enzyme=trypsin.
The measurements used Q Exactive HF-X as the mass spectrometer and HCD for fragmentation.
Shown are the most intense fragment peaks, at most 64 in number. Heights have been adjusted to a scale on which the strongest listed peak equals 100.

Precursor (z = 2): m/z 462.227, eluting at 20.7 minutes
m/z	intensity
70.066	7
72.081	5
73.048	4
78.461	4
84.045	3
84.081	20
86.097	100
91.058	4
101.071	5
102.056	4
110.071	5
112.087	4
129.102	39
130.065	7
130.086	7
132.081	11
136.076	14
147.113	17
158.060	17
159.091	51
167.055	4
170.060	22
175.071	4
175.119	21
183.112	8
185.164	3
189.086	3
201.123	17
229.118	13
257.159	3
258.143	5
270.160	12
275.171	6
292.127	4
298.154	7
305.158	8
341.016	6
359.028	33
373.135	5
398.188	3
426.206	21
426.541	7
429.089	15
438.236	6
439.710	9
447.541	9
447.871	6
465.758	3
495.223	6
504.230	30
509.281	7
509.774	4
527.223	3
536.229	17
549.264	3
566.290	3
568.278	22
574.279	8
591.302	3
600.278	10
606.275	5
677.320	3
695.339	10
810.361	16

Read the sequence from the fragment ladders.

The precursor at m/z 462.227 with charge 2+ has a neutral mass of 922.439 Da.

y ladder (C-terminus first), start = water + proton (19.018):
y1 147.113: +128.095 = K
y2 275.171: +128.058 = Q
y3 438.236: +163.065 = Y
y4 566.290: +128.054 = Q
y5 695.339: +129.049 = E
y6 810.361: +115.022 = D
Taking the last y ion from MH+ leaves 113.09 = L/I

The matching sequence is LDEQYQK, which has a calculated mass of 922.440 Da. Telling L from I takes more than these masses.

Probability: 99%
Labelled peaks: 86.097 (imm(L/I)); 129.102 (y1-H2O); 84.081 (imm(K-NH3)); 201.123 (a2); 147.113 (y1); 810.361 (y6); 136.076 (imm(Y)); 229.118 (b2); 695.339 (y5); 130.086 (y1-NH3); 438.236 (y3); 275.171 (y2); 101.071 (imm(Q)); 258.143 (y2-NH3); 373.135 (internal DEQ); 102.056 (imm(E)); 566.290 (y4); 549.264 (y4-NH3); 677.320 (y5-H2O); 257.159 (y2-H2O); 84.045 (imm(E-H2O))